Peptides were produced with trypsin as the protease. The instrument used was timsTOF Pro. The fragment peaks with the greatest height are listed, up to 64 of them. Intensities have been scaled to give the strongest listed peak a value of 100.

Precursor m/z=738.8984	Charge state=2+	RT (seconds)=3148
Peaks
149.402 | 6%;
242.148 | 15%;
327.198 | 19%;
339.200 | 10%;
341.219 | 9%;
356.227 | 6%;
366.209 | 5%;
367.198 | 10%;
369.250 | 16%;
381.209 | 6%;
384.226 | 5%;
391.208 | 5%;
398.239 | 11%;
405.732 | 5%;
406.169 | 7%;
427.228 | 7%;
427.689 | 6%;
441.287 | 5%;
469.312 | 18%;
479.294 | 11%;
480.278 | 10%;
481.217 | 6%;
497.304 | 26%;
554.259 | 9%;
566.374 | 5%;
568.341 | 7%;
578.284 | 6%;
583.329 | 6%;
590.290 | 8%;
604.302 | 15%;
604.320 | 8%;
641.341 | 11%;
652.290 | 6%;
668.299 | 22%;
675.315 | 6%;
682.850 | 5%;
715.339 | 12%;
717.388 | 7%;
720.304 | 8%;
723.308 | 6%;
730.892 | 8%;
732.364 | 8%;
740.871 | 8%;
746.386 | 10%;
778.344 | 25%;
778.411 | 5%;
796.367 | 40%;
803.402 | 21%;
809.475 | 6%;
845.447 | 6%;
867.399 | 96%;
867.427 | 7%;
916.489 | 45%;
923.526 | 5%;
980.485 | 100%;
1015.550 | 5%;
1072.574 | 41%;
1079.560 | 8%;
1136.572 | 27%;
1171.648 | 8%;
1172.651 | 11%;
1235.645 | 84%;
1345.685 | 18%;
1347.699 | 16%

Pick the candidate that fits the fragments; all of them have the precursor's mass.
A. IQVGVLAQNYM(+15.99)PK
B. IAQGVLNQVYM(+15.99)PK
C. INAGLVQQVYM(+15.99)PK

IQVGVLAQNYM(+15.99)PK, option A. In terms of matched b and y ions, the counts are 15 for A, 3 for B and 4 for C.

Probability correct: 99%
Fragment annotation:
b2 242.148
b3 341.219
internal-VGVL 369.250
b4-NH3 381.209
internal-QVGV 384.226
y3 391.208
b4 398.239
internal-QNY 406.169
internal-LAQN 427.228
a5 469.312
b5-H2O 479.294
b5-NH3 480.278
b5 497.304
y4 554.259
y5 668.299
y6-CH4SO 732.364
y6 796.367
y7-CH4SO 803.402
b8 809.475
y7 867.399
y8-CH4SO 916.489
b9 923.526
y8 980.485
y9-CH4SO 1015.550
y10-CH4SO 1072.574
y9 1079.560
y10 1136.572
y11-CH4SO 1171.648
y11-CH4SO M+1 1172.651
y11 1235.645